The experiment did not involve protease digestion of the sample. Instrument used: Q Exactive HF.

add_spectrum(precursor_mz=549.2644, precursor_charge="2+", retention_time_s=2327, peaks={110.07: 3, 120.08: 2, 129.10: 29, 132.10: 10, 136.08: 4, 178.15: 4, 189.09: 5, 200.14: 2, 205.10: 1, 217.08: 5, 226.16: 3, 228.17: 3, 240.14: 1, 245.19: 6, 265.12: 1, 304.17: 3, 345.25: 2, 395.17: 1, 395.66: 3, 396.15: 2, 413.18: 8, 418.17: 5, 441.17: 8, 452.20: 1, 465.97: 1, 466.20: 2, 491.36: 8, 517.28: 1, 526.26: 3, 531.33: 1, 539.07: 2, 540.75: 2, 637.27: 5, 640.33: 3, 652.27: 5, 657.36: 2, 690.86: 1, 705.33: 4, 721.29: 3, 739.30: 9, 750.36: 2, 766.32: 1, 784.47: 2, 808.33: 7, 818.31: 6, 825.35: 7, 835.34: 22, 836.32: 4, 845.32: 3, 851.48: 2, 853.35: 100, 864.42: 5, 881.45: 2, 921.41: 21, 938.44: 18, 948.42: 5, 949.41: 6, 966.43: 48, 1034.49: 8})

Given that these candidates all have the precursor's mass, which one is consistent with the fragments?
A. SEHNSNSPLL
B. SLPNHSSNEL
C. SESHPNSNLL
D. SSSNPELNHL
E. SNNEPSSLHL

Pick C, SESHPNSNLL.

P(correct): 99%
Assigned peaks: y1 +L 132.10, y2 +L 245.19, y6 657.36, y8 +SH 881.45, b2 +SE 217.08, b4 +SH 441.17, b6 +PN 652.27, b7 +S 739.30, b8 +N 853.35, b9 +L 966.43, y6-NH3 640.33, y8-NH3 864.42, b7-H2O 721.29, b8-H2O 835.34, b8-NH3 836.32, b8-H2O++ 418.17, b9-H2O 948.42, b9-NH3 949.41, a2 189.09, a4 413.18, a8 825.35, a9 938.44, p-NH3++ 540.75, int(PNSNL) 526.26, imm(H) 110.07